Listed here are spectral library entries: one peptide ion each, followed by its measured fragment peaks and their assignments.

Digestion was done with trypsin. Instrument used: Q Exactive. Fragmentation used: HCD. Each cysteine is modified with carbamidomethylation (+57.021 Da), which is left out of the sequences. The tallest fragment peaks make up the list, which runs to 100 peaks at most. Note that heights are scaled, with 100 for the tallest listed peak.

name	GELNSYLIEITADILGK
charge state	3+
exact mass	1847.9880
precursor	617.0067
|mass|abundance|Ion|
|---|---|---|
|129.102|23|y1-18|
|130.086|9|y1-17|
|136.076|41|Y immonium|
|141.066|27||
|145.097|10|internal TA-28|
|147.113|18|y1|
|159.076|42|a2|
|159.092|3||
|171.113|3|internal LG|
|173.092|10|internal TA|
|173.128|3||
|175.119|6||
|183.113|7||
|185.165|13||
|186.124|10|y2-18|
|187.071|48|b2|
|187.108|5|y2-17|
|187.144|8|internal IT-28|
|197.128|17|internal IT-18|
|199.180|16|internal LI-28|
|201.123|15|internal DI-28|
|202.082|8|internal NS|
|204.134|49|y2|
|211.108|5||
|215.139|43|internal IT|
|223.107|11|internal SY-28|
|225.123|6|internal EL-18|
|227.175|12|internal LI|
|228.134|20|internal LN|
|229.118|9|internal DI|
|243.134|26|internal EL|
|249.160|7|internal YL-28|
|251.102|13|internal SY|
|272.159|5|a3|
|277.119|3||
|277.155|7|internal YL|
|288.119|43|internal TAD|
|297.155|6|internal LNS-18|
|299.139|3||
|300.155|30|b3|
|315.166|8|internal LNS|
|317.218|56|y3|
|326.171|9||
|346.176|5|internal SYL-18|
|347.134|8|internal NSY-18|
|356.219|9|internal LIE|
|357.177|5|internal ELN|
|359.210|5|y7^2|
|364.187|13|internal SYL|
|365.145|22|internal NSY|
|369.176|3||
|373.208|12||
|383.191|3||
|401.203|33|internal ITAD|
|413.239|8|internal ADIL|
|414.198|6|b4|
|430.302|30|y4|
|433.205|9||
|461.203|8||
|478.230|13|internal LNSY|
|483.222|3|b5-18|
|486.291|11||
|496.275|9||
|501.232|6|b5|
|506.257|5||
|512.235|12||
|514.286|13||
|530.245|11||
|532.241|6||
|545.329|37|y5|
|574.291|5||
|591.313|11||
|601.263|5||
|619.272|3||
|625.319|8||
|629.257|3||
|643.330|13||
|645.325|3||
|646.281|7|b6-18|
|647.266|10|b6-17|
|653.325|6||
|664.292|10|b6|
|699.404|6|y7-18|
|717.414|100|y7|
|732.358|6||
|742.343|5||
|759.366|10|b7-18|
|760.352|18|b7-17|
|777.377|18|b7|
|830.498|47|y8|
|873.437|6|b8-17|
|889.396|3||
|890.462|5|b8|
|897.477|3||
|906.422|6||
|941.534|11|y9-18|
|959.540|43|y9|
|1001.492|5|b9-18|
|1072.627|16|y10|
|1186.711|5||
Confidence in the match: firm, 99%

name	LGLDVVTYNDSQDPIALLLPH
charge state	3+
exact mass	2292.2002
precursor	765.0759
|mass|abundance|Ion|
|---|---|---|
|171.112|7|b2|
|175.119|13||
|177.102|24||
|183.112|4||
|183.149|29||
|185.092|5||
|185.128|6||
|185.165|7||
|187.107|4||
|197.128|6||
|199.180|7||
|201.123|19||
|205.097|14||
|211.144|13||
|213.087|4||
|215.139|12||
|216.098|5||
|217.082|5||
|229.118|9||
|230.077|7||
|235.119|39|y2-18|
|237.123|15||
|242.149|5||
|243.134|15||
|244.092|7||
|245.076|4||
|249.159|4||
|251.102|6||
|253.129|100|y2|
|262.150|10||
|265.118|9||
|282.181|21|internal PIA|
|284.196|4|b3|
|286.139|11|internal GLD|
|298.176|5||
|298.212|11|internal IAL|
|300.155|4||
|314.170|4|internal DVV|
|320.123|34||
|326.171|8|internal DPI|
|331.124|4|internal DSQ|
|342.201|5||
|353.218|5||
|356.217|5||
|366.213|16|y3|
|375.234|8||
|380.145|4||
|385.207|15|internal GLDV|
|393.139|4|internal YND|
|395.264|15|internal PIAL|
|397.208|10|internal DPIA|
|399.223|19|b4|
|405.213|7||
|411.296|4|internal IALL|
|433.208|10||
|437.281|12|y8^2|
|452.286|4||
|453.265|7||
|458.272|5||
|470.297|8|a5|
|472.276|6||
|479.296|8|y4|
|484.277|10||
|494.188|6|internal TYND|
|498.291|13|b5|
|508.348|23|internal PIALL|
|510.291|7||
|522.269|11||
|560.195|7||
|581.329|5||
|585.323|5||
|586.330|12||
|592.380|11|y5|
|597.360|11|b6|
|621.432|14|internal PIALLL|
|623.376|8||
|650.328|20||
|663.419|20|y6|
|675.333|5||
|680.395|4|b7-18|
|698.407|4|b7|
|699.414|8||
|736.459|4||
|763.415|12||
|824.301|8||
|862.476|11||
|873.556|15|y8|
|876.467|5||
|926.473|8||
|929.284|4||
|977.510|7||
|988.578|4|y9|
|1041.500|12||
|1078.551|12||
|1142.548|15||
|1241.615|6||
|1305.616|8||
|1406.664|5||
|1420.649|7|b13|
|1443.713|6||
Confidence in the match: firm, 99%

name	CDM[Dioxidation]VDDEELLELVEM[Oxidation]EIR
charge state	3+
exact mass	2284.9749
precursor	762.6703
|mass|abundance|Ion|
|---|---|---|
|157.134|8||
|158.092|11|y1-17|
|159.092|12||
|169.134|11||
|171.113|13||
|173.129|8||
|175.119|79|y1|
|183.113|8||
|183.149|8||
|185.056|8||
|185.129|8||
|185.165|27|internal LV-28|
|187.071|8||
|187.108|9|internal VD-28|
|187.144|15||
|197.128|20||
|199.180|23|internal LL-28|
|200.139|8||
|201.123|20|internal VE-28|
|211.144|13||
|212.103|8||
|213.087|17||
|213.160|23|internal LV|
|214.119|8||
|215.103|10|internal VD|
|215.139|60|internal EL-28|
|225.123|9|internal EL-18|
|226.119|8||
|227.175|20|internal LL|
|228.134|11||
|229.118|21|internal VE|
|231.061|10|internal DD|
|235.144|11||
|241.081|8|internal EE-18|
|243.134|85|internal EL|
|244.166|11||
|245.077|13|internal DE|
|254.150|10||
|256.202|11||
|259.075|13|internal EM[Oxidation]-18|
|259.092|13|internal EE|
|270.181|7||
|271.177|9|y2-17|
|276.065|19|b2|
|277.085|11|internal EM[Oxidation]|
|284.197|8||
|288.203|72|y2|
|312.156|10||
|326.171|8||
|356.217|18|internal ELL|
|374.120|9|internal DEE|
|378.135|6|internal DM[Dioxidation]V|
|388.118|7||
|417.245|21|y3|
|423.100|11||
|439.096|50|b3|
|497.307|8||
|500.283|34|y4-64|
|510.170|10|a4|
|513.656|12||
|538.164|26|b4|
|564.281|35|y4|
|567.350|7||
|570.197|16||
|626.738|7||
|629.325|63|y5-64|
|637.198|8||
|653.189|18|b5|
|675.366|11||
|681.438|18||
|693.323|98|y5|
|709.319|9|y17^3|
|728.393|81|y6-64|
|768.215|20|b6|
|774.438|10||
|775.437|13||
|792.391|100|y6|
|808.385|11||
|841.477|64|y7-64|
|879.249|15|b7-18|
|881.266|8||
|887.520|9||
|897.263|26|b7|
|905.475|76|y7|
|921.473|8||
|928.515|13||
|970.521|67|y8-64|
|1008.291|12|b8-18|
|1010.306|37||
|1022.636|11||
|1026.302|88|b8|
|1034.519|63|y8|
|1047.575|8||
|1083.605|22|y9-64|
|1104.596|8||
|1121.375|8|b9-18|
|1123.390|18||
|1128.634|7||
|1139.384|42|b9|
|1147.607|21|y9|
Confidence in the match: good, 90%